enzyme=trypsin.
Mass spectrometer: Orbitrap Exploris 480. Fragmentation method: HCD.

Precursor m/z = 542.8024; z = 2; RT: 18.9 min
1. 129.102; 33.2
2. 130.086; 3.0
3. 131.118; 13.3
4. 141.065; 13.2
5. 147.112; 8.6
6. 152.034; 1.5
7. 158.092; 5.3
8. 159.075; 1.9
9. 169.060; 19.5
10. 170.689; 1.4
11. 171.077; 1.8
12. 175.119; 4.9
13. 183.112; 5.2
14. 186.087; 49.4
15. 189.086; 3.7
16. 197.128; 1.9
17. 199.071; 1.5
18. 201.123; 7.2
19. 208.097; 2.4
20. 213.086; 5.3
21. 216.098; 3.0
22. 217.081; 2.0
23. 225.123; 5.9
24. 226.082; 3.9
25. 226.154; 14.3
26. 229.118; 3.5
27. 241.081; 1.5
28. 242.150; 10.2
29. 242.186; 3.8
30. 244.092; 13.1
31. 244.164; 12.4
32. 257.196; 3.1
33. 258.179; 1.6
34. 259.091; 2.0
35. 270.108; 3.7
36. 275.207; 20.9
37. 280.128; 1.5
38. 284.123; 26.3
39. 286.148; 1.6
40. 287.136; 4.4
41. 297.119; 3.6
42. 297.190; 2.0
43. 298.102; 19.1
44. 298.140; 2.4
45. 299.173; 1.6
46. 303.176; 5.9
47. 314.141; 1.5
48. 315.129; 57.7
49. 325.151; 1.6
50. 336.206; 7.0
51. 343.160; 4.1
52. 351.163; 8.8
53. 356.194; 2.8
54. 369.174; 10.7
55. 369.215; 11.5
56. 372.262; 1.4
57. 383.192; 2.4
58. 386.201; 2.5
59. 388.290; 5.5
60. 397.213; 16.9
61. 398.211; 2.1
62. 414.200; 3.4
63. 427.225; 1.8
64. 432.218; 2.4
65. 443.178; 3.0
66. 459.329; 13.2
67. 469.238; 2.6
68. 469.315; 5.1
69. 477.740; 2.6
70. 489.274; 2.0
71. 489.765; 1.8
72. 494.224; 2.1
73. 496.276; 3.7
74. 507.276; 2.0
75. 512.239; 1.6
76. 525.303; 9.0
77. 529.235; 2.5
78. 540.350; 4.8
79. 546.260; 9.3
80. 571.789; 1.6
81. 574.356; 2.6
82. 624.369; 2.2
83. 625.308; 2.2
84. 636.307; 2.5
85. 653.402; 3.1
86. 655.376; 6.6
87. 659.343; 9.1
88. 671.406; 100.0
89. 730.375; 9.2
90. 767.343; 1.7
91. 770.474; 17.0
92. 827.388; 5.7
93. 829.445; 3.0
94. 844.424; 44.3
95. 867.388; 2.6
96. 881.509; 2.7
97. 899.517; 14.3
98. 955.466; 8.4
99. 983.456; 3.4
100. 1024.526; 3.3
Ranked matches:
* ANEVPDAIKK (prob. 99%)
Formula: C47H81N13O16; Calculated monoisotopic mass: 1083.5924 Da; Order taken from the database: A1-N2
Assigned peaks: 147.112 y1; 275.207 y2; 388.290 y3; 459.329 y4; 574.356 y5; 671.406 y6; 336.206 y6^2; 770.474 y7; 899.517 y8; 186.087 b2; 315.129 b3; 414.200 b4; 129.102 y1-H2O; 130.086 y1-NH3; 257.196 y2-H2O; 258.179 y2-NH3; 653.402 y6-H2O; 881.509 y8-H2O; 169.060 b2-NH3; 297.119 b3-H2O; 298.102 b3-NH3; 494.224 b5-NH3; 158.092 a2; 287.136 a3; 386.201 a4; 197.128 internal VP; 201.123 internal EV-CO; 213.086 internal PD; 216.098 internal NE-CO; 226.082 internal NE-H2O; 229.118 internal EV; 242.186 internal IK; 244.092 internal NE; 284.123 internal PDA; 325.151 internal NEV-H2O; 343.160 internal NEV; 383.192 internal VPDA; 525.303 internal PDAIK